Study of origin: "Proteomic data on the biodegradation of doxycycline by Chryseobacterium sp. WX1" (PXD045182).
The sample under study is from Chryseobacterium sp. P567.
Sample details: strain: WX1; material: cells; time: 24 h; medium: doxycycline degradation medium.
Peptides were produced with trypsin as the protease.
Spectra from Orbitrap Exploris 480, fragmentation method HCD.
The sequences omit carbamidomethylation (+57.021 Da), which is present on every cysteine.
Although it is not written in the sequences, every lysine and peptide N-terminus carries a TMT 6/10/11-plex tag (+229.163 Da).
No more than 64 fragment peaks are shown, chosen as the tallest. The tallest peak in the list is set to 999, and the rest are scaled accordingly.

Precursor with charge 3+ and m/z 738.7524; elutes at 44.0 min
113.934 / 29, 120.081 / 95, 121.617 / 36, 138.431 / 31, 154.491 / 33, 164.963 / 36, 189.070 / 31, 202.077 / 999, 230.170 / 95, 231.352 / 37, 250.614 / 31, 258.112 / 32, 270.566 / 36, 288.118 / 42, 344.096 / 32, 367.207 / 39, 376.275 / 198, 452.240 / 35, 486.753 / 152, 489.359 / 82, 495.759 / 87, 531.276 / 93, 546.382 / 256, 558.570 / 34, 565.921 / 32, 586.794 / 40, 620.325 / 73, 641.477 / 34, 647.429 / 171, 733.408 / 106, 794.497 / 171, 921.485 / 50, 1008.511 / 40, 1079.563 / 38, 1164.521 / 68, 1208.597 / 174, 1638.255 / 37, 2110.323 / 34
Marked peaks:
imm. F	120.081
intact tag	230.170
int SAE	288.118
y1	376.275
y2	489.359
y3	546.382
b3	620.325
y4	647.429
b4	733.408
y5	794.497
b6	921.485
b7	1008.511
b8	1079.563
b9	1208.597
Candidate sequences:
#1 FDQLSTSAEVLFTGIK, probability 99%
Modifications: only the fixed ones
Molecular formula: C96[13C]8H166N20[15N]2O30
Error: +0.2 ppm
Cleavages seen: 11 of 15
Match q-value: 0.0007
Precursor neutral mass: 2213.235 Da
Order taken from the database: F1-Q3, S5-T6, V10-L11